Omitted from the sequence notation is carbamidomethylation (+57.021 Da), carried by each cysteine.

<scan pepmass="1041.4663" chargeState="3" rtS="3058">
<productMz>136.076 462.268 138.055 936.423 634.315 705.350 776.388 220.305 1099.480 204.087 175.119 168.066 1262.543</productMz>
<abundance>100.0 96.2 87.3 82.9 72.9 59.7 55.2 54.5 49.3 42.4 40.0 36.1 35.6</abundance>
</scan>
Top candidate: SGNTATLTISGVQAEDEADYYCAAGDSSLR, probability 0.90
Monoisotopic mass: 3121.3782 Da
Mass error: -0.4 ppm
Protein: Immmunoglobulin lambda light chain variable region (IGL, A0A0A1E6E2)
Protein positions: 88-117
Taxon: Equus caballus
Annotated peaks:
y1+: 175.119
y4+: 462.268
y6+: 634.315
y7+: 705.350
y8+: 776.388
y9+: 936.423
y10+: 1099.480
y11+: 1262.543
imm(Y): 136.076

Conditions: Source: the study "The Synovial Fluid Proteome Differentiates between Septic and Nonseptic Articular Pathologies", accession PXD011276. The sample derives from Equus caballus. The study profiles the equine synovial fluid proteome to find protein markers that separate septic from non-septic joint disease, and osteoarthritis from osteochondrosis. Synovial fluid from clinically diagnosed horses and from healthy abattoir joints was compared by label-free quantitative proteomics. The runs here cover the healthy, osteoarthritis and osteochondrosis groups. The sample: material: synovial fluid; health: healthy; collection: post mortem, abattoir; extract: ProteoMiner low-abundance protein enrichment, on-bead tryptic digest. Peptides were generated by digestion with trypsin. The experiment used Q Exactive as its mass spectrometer.